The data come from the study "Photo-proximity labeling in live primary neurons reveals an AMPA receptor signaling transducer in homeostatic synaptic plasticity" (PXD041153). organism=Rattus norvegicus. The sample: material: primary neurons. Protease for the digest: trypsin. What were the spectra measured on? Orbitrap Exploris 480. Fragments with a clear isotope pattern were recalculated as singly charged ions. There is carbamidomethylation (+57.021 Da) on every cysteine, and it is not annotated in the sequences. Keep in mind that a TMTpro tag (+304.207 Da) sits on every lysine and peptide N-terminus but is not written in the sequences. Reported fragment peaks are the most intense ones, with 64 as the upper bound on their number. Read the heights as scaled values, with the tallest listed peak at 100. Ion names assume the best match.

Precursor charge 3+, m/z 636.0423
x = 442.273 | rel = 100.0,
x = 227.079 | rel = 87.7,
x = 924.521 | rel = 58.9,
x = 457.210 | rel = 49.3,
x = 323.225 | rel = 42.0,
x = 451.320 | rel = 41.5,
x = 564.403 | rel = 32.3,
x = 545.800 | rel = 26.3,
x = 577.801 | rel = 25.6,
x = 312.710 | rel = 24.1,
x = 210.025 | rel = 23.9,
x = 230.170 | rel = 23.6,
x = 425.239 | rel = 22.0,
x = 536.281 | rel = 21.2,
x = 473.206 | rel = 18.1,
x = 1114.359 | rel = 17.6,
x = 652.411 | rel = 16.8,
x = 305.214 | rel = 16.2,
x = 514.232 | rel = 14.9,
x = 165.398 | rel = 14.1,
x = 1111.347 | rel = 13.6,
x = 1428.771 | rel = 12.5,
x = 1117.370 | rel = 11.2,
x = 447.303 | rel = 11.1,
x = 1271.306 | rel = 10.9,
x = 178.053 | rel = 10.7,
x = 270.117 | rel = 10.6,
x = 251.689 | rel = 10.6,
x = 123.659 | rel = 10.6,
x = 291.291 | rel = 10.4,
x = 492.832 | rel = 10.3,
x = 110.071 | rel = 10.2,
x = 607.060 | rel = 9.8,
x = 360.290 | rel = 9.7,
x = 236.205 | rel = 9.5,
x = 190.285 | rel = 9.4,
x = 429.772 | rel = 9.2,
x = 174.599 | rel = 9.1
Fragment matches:
451.320 y1 +K
564.403 y2 +L
442.273 b1 +H
652.411 b3 +PL
924.521 b7
536.281 b8(2+) +M(+15.99)
577.801 b9-18(2+)
110.071 immonium H
305.214 intact tag
Likeliest peptide: HPLTGGGM(+15.99)TVALK
Chance of being right: 99%
PTMs: oxidation on M8
Theoretical neutral mass: 1905.1003 Da
Mass error: +2.5 ppm
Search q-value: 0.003
From protein: Squalene monooxygenase (Sqle, P52020)